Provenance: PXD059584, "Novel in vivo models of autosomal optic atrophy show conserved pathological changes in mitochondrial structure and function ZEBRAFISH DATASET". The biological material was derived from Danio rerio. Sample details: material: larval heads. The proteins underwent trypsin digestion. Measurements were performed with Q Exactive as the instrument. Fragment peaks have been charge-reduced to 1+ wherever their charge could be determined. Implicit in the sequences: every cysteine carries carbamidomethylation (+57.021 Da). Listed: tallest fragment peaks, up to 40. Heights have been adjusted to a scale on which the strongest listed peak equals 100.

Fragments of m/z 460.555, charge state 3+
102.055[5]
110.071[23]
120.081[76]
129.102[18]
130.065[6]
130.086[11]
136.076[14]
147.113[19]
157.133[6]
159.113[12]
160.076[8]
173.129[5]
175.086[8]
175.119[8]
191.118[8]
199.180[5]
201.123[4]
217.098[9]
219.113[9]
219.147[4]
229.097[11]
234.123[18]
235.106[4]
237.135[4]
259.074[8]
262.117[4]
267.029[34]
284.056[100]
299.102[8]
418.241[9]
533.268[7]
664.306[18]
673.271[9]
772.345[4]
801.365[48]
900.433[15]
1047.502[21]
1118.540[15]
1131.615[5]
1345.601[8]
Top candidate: NFAFVHMDDRK
Reliability: 0.99
Elemental formula: C61H90N18O17S
Calculated mass: 1378.6452 Da
Intensity explained: 53%
Bonds covered: 8 of 10
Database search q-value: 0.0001
Precursor neutral mass: 1378.643 Da
Residues whose order the peaks leave open: N1-F2, D9-R10
Marked peaks:
- H immonium, 110.071
- F immonium, 120.081
- y1-H2O, 129.102
- y1-NH3, 130.086
- y1, 147.113
- int FA-CO, 191.118
- int FA, 219.113
- a2, 234.123
- int VH, 237.135
- b2, 262.117
- y3, 418.241
- y4, 533.268
- y5, 664.306
- y6, 801.365
- y7, 900.433
- y8, 1047.502
- y9, 1118.540